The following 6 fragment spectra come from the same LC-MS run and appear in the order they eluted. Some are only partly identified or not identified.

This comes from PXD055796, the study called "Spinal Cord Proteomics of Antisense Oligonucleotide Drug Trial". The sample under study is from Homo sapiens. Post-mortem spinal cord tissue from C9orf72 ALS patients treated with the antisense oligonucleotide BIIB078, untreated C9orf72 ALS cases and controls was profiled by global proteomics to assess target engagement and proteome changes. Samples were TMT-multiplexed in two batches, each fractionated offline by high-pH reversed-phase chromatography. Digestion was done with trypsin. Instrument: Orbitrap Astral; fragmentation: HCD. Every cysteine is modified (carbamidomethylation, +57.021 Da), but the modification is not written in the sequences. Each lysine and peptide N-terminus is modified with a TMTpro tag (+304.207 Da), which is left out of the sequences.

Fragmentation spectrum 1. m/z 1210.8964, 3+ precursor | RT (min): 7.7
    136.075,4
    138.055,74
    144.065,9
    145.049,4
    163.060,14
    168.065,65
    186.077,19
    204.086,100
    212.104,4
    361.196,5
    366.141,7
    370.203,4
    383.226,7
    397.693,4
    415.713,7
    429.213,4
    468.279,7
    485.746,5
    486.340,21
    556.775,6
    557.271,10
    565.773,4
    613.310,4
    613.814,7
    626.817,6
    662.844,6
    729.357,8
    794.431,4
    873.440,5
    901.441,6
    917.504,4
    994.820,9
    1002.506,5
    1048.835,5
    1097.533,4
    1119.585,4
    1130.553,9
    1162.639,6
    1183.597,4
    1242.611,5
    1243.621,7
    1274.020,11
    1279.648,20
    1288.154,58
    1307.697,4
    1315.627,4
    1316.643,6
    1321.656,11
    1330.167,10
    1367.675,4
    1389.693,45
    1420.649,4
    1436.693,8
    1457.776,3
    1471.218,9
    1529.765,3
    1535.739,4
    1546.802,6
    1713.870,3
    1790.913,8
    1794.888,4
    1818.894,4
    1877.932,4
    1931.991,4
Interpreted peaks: 136.075 imm. Y; 138.055 HexNAc fragment; 144.065 HexNAc fragment; 168.065 HexNAc-2H2O; 186.077 HexNAc-H2O; 204.086 HexNAc; 366.141 HexHexNAc; 468.279 b1; 486.340 y4; 729.357 b3; 873.440 y17^2; 901.441 b5; 917.504 y9; 1130.553 b7; 1243.621 b8; 1288.154 Y0^2; 1315.627 y13-NH3; 1389.693 Y1^2; 1529.765 y15-NH3; 1546.802 y15
ID: YTCTAQTIVDN(+1054.37)SSASADLVVR picked at isotope +1
Estimated confidence: 90%

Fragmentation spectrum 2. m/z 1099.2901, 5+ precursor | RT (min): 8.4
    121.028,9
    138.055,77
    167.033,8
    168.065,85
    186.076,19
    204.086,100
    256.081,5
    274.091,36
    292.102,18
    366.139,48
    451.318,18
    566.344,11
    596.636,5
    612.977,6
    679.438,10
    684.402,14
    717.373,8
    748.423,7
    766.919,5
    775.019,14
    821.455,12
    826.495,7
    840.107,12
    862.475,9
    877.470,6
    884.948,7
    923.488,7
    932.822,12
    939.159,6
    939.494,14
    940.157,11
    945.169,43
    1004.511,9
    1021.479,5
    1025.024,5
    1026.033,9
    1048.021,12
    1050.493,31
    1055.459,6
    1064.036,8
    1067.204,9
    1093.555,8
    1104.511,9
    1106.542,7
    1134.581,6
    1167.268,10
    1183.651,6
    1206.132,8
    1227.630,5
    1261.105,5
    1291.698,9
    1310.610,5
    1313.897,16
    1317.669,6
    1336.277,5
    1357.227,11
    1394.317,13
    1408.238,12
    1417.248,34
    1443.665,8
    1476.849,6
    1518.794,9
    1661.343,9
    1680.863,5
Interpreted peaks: 138.055 HexNAc fragment; 168.065 HexNAc-2H2O; 186.076 HexNAc-H2O; 204.086 HexNAc; 274.091 NeuAc-H2O; 292.102 NeuAc; 366.139 HexHexNAc; 451.318 y1; 566.344 y2; 684.402 b3; 717.373 b9^2; 821.455 b4; 826.495 y4; 877.470 Y0^3; 945.169 Y1^3; 1417.248 Y1^2; 1518.794 Y2^2
ID: ELHHLQEQN(+2861.00)VSNAFLDK picked at isotope +1
Estimated confidence: 90%

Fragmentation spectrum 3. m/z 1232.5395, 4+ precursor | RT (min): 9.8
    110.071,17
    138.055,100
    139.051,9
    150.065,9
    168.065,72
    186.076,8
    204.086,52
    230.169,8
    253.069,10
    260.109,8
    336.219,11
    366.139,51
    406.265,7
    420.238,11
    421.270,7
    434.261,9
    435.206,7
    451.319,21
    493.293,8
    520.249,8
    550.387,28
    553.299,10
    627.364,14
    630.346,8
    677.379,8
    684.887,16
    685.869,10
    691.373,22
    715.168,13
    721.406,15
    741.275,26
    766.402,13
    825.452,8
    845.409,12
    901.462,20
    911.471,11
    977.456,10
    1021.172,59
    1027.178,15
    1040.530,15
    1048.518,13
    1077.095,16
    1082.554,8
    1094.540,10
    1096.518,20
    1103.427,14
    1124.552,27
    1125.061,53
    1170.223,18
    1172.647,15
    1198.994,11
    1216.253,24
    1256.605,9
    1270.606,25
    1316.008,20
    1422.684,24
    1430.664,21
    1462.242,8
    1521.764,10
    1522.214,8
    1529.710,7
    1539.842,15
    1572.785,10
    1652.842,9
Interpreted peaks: 110.071 imm. H; 138.055 HexNAc fragment; 168.065 HexNAc-2H2O; 186.076 HexNAc-H2O; 204.086 HexNAc; 366.139 HexHexNAc; 420.238 b1; 451.319 y1; 550.387 y2; 627.364 b9^2; 677.379 b4; 684.887 b10^2; 766.402 b11^2; 825.452 y4; 1094.540 Y1^3; 1216.253 Y3^3; 1529.710 y11-H2O
ID: DGSIVIHNLDYSDNGTFTCDVK, glycosylated (about 1849 Da of glycan, composition uncertain)
Estimated confidence: 90%

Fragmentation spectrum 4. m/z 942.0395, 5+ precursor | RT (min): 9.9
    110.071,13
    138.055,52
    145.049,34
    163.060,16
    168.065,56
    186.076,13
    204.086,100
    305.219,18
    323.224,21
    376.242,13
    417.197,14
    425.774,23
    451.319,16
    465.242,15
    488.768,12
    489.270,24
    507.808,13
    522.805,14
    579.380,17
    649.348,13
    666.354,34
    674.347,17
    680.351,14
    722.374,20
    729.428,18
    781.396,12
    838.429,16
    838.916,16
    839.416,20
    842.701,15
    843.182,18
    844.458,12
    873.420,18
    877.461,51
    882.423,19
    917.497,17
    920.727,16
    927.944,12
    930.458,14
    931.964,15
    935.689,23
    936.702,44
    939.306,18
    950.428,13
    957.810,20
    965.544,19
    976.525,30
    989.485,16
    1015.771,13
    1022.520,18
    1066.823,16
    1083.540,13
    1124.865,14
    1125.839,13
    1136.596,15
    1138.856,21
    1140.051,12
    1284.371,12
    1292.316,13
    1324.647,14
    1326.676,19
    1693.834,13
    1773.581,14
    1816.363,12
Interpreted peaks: no assignments
ID: unassigned

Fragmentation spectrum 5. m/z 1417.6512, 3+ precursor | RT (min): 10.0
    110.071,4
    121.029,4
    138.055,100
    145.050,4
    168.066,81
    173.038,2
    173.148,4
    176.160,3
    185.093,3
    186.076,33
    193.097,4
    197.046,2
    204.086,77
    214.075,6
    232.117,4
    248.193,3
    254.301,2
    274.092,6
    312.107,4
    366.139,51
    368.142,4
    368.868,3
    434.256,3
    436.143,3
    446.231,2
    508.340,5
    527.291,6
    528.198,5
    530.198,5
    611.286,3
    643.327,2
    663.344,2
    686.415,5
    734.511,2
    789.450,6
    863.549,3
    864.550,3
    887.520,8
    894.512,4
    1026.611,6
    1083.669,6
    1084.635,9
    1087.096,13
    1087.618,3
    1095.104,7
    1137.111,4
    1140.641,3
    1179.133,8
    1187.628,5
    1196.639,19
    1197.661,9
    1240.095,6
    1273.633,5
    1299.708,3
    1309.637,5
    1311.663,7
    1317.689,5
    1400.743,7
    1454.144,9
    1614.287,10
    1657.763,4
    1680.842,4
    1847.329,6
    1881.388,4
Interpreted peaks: 138.055 HexNAc fragment; 168.066 HexNAc-2H2O; 186.076 HexNAc-H2O; 204.086 HexNAc; 366.139 HexHexNAc; 434.256 b1; 508.340 y2; 734.511 y4; 863.549 y5; 864.550 y5+i; 1026.611 y6; 1095.104 Y0^2; 1196.639 Y1^2; 1299.708 y9; 1400.743 y10
ID: EAGNITTDGYEILGK with an N-glycan of about 2061 Da, composition not settled, taking the precursor as the M+1 isotope peak
Estimated confidence: 90%

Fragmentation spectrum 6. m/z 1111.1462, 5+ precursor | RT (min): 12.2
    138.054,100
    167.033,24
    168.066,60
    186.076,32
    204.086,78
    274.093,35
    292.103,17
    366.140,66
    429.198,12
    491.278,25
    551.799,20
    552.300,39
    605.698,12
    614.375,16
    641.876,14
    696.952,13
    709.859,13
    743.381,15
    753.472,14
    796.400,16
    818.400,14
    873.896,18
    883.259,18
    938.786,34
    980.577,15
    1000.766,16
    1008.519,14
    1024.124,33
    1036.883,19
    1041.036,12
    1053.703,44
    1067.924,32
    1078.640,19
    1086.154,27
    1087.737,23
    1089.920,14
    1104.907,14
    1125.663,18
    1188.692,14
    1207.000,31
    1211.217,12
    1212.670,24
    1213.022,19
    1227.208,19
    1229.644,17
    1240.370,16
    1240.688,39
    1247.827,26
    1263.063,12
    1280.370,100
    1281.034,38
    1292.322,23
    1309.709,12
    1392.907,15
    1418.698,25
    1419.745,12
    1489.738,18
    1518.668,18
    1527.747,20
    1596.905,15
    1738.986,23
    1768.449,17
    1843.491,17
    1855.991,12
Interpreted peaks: no assignments
ID: not identified